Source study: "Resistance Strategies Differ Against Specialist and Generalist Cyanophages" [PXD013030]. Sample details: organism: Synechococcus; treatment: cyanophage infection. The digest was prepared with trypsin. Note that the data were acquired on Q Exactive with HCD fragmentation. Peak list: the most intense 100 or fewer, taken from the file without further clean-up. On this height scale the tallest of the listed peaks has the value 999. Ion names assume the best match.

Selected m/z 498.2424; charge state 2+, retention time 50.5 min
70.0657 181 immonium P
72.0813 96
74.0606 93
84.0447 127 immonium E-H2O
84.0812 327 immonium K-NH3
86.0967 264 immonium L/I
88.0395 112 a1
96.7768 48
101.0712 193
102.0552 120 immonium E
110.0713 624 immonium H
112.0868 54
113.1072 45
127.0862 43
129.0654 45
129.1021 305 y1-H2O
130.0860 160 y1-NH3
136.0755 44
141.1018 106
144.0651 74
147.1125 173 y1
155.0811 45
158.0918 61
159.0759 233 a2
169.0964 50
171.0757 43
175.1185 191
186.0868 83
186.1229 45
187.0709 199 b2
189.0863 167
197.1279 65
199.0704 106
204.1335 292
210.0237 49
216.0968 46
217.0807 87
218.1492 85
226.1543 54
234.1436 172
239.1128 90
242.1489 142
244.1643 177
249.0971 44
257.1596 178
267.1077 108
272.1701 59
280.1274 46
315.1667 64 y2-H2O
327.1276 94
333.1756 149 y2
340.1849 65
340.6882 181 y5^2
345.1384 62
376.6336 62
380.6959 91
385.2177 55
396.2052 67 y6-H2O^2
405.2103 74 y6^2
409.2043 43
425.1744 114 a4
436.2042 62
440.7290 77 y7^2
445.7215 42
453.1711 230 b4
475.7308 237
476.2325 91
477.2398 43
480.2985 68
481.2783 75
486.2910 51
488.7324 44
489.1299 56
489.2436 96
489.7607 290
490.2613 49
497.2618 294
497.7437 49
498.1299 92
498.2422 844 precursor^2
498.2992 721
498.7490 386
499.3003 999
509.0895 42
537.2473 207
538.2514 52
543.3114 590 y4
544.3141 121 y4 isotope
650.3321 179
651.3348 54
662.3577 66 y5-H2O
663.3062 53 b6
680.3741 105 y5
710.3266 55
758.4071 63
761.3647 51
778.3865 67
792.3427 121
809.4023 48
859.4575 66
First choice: DAEHPIE[+57.0215]K - 70%; anything else - 30%
Observed mass: 994.470 Da